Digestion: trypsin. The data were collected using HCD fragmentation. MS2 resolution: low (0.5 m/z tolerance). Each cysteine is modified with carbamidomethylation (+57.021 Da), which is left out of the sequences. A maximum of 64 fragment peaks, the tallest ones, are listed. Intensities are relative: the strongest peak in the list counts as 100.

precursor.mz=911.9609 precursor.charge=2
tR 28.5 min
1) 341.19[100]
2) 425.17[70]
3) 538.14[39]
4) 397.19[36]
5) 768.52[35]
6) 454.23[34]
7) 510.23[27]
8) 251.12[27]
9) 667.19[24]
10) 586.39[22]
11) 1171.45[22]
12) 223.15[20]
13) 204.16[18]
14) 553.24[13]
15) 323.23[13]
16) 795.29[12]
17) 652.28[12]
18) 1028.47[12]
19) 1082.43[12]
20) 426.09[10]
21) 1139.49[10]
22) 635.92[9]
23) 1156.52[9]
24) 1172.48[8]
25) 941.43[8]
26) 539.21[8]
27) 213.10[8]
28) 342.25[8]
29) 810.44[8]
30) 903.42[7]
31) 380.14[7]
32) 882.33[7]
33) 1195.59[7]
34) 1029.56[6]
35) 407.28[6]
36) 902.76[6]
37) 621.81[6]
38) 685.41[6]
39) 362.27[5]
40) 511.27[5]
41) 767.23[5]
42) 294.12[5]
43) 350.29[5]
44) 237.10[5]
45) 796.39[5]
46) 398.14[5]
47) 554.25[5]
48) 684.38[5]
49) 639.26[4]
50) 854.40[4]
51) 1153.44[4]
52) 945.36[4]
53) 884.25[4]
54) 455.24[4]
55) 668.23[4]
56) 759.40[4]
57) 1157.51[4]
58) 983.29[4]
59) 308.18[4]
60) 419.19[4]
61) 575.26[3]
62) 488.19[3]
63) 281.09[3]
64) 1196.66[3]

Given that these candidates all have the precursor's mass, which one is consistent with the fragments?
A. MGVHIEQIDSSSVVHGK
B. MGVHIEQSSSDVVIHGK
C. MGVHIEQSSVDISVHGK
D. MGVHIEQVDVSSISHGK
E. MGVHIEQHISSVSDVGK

MGVHIEQSSSDVVIHGK, option B.

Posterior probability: 0.99
Peak annotations:
| m/z | ion |
|---|---|
| 204.16 | y2 |
| 341.19 | y3 |
| 397.19 | a4 |
| 425.17 | b4 |
| 426.09 | b4 iso1 |
| 454.23 | y4 |
| 455.24 | y4 iso1 |
| 510.23 | a5 |
| 538.14 | b5 |
| 539.21 | b5 iso1 |
| 553.24 | y5 |
| 554.25 | y5 iso1 |
| 586.39 | b11 2+ |
| 635.92 | b12 2+ |
| 639.26 | a6 |
| 652.28 | y6 |
| 667.19 | b6 |
| 668.23 | b6 iso1 |
| 768.52 | y14 2+ |
| 795.29 | b7 |
| 796.39 | b7 iso1 |
| 882.33 | b8 |
| 941.43 | y9 |
| 1028.47 | y10 |
| 1029.56 | y10 iso1 |
| 1139.49 | y11-NH3 |
| 1153.44 | b11-H2O |
| 1156.52 | y11 |
| 1157.51 | y11 iso1 |
| 1171.45 | b11 |
| 1172.48 | b11 iso1 |